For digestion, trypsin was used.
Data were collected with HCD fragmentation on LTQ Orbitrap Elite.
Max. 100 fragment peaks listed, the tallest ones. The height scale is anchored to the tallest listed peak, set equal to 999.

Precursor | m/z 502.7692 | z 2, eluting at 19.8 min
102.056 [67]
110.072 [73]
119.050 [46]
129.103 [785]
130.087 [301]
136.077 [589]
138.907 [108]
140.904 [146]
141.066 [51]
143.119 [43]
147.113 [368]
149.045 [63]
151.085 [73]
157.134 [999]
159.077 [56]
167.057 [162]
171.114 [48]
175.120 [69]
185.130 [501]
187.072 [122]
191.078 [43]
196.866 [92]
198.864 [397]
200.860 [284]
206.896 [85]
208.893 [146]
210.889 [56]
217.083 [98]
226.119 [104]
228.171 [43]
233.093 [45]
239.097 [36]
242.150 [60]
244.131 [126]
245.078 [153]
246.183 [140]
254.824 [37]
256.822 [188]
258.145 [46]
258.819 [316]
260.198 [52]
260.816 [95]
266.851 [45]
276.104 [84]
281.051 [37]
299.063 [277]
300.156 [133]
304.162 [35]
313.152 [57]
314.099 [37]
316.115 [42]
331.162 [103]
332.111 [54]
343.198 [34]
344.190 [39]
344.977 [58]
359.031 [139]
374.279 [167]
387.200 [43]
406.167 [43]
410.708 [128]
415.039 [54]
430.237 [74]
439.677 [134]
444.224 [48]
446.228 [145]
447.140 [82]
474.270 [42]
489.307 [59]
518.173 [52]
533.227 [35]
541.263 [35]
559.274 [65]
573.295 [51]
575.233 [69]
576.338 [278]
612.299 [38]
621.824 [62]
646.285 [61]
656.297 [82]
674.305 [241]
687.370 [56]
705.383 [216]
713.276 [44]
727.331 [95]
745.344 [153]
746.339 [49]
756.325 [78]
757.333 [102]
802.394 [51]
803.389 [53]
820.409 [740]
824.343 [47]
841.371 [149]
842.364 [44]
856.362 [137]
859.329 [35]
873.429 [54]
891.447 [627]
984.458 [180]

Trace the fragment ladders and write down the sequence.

Precursor m/z = 502.7692, charge = 2+, neutral mass = 1003.524 Da.

The y-ion series, read from the C-terminus, with a start of 19.018 (water plus a proton):
y1 147.113: +128.095 = K
y2 246.183: +99.070 = V
y3 374.279: +128.096 = K
y4 489.307: +115.028 = D
y5 576.338: +87.031 = S
y6 705.383: +129.045 = E
y7 820.409: +115.026 = D
y8 891.447: +71.038 = A
Spacing between the final y ion and MH+: 113.08 = L/I

Stepping through the b ions from the N-terminus, beginning from a proton (1.007):
b2 185.130: +184.123 = possibly A + L/I (order not shown)
b3 300.156: +115.026 = D

The peptide in the match is LADESDKVK, at 1003.519 Da by calculation. The mass differences alone cannot distinguish L from I.

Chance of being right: 99%
Fragment assignments: {"147.113": "y1", "246.183": "y2", "374.279": "y3", "489.307": "y4", "576.338": "y5", "705.383": "y6", "820.409": "y7", "410.708": "y7^2", "891.447": "y8", "446.228": "y8^2", "185.130": "b2", "300.156": "b3", "129.103": "y1-18", "130.087": "y1-17", "228.171": "y2-18", "687.370": "y6-18", "344.190": "y6-18^2", "802.394": "y7-18", "803.389": "y7-17", "873.429": "y8-18", "157.134": "a2", "313.152": "int SDK-18", "314.099": "int DES-18", "316.115": "int ADE", "331.162": "int SDK", "332.111": "int DES", "343.198": "int DKV", "447.140": "int DESD", "102.056": "Imm-E"}